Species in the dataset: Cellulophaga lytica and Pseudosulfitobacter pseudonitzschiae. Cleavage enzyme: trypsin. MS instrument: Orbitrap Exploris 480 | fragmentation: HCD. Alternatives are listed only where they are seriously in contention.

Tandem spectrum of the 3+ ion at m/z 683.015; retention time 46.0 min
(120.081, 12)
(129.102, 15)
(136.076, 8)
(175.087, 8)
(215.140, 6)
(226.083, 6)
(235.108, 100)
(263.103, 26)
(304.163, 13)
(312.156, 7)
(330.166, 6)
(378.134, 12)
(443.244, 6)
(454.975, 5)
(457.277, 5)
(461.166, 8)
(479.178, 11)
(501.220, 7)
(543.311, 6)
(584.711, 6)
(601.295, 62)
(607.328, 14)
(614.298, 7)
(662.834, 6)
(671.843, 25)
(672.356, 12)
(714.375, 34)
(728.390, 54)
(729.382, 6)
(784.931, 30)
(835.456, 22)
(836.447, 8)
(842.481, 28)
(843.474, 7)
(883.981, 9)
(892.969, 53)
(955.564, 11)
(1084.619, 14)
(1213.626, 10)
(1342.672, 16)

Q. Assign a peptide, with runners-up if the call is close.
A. DFDTLIEEELKLPAEER
Confidence: high, 99%

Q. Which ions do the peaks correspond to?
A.
* 120.081 = immonium F
* 215.140 = internal-TL
* 235.108 = a2
* 263.103 = b2
* 304.163 = y2
* 312.156 = internal-DTL-H2O
* 330.166 = internal-DTL
* 378.134 = b3
* 461.166 = b4-H2O
* 479.178 = b4
* 501.220 = internal-IEEE
* 601.295 = y5
* 607.328 = y10++
* 662.834 = y11-H2O++
* 671.843 = y11++
* 714.375 = y6
* 728.390 = y12++
* 784.931 = y13++
* 835.456 = y14++
* 842.481 = y7
* 892.969 = y15++
* 955.564 = y8
* 1213.626 = y10
* 1342.672 = y11

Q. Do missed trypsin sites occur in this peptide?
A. Missed after K11; count 1.

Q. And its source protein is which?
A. Oxidoreductase domain protein (Celly_1665, F0RAT3, Cellulophaga lytica), residues 63 to 79.

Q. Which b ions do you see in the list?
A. b2, b3 and b4.